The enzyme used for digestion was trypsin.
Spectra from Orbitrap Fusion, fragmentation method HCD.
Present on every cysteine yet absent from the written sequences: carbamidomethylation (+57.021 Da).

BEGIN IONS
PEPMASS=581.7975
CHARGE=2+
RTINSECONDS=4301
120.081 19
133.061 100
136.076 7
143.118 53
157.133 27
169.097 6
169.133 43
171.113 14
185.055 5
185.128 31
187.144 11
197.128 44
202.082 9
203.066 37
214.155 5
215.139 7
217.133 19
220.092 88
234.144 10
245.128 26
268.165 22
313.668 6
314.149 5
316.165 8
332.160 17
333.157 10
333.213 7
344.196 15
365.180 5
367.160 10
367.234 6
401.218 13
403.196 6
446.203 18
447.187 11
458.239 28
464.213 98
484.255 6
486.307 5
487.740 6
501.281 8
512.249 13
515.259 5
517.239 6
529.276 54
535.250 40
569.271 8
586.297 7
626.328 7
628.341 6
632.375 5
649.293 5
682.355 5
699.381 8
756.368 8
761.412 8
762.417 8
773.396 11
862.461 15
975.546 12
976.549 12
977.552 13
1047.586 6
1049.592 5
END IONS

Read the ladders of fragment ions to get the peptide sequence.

The precursor ion (m/z 581.7975, charge 2+) has a neutral mass of 1161.580 Da.

y ions in order from the C-terminus, measured from water plus a proton (19.018):
y1 133.061: +114.043 = N
y2 220.092: +87.031 = S
y3 367.160: +147.068 = F
y4 464.213: +97.053 = P
y5 535.250: +71.037 = A
y6 649.293: +114.043 = N
Delta (MH+ - last y): 513.29 = an unresolved gap

b series, read from the N-terminus, starting from a proton (1.007):
b2 171.113: +170.106 = a gap consistent with A + V, or G + L/I
b3 268.165: +97.052 = P
b4 367.234: +99.069 = V
b6 628.341: +261.107 = a gap consistent with F + N
b7 699.381: +71.040 = A

The complement of y 649.293 lies 147.07 from b 367.234: F

Combined: [170.106]PVFNAPFSN. These steps give only the mass of each gap.

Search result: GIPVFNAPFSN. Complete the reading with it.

GI weighs 170.106, for the gap of 170.106.
Its calculated mass is 1161.582 Da, and the precursor gives 1161.580.

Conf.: secure
Peak assignments: 120.081 = imm F; 133.061 = y1; 143.118 = a2; 169.097 = AP internal; 169.133 = PV-28 internal; 171.113 = b2; 197.128 = PV internal; 202.082 = y2-18; 203.066 = y2-17; 217.133 = PF-28 internal; 220.092 = y2; 245.128 = PF internal; 268.165 = b3; 314.149 = PFS-18 internal; 316.165 = APF internal; 332.160 = PFS internal; 333.157 = FNA internal; 344.196 = PVF internal; 367.160 = y3; 367.234 = b4; 403.196 = APFS internal; 446.203 = y4-18; 447.187 = y4-17; 458.239 = PVFN internal; 464.213 = y4; 517.239 = y5-18; 529.276 = PVFNA internal; 535.250 = y5; 626.328 = PVFNAP internal; 628.341 = b6; 649.293 = y6; 682.355 = b7-17; 699.381 = b7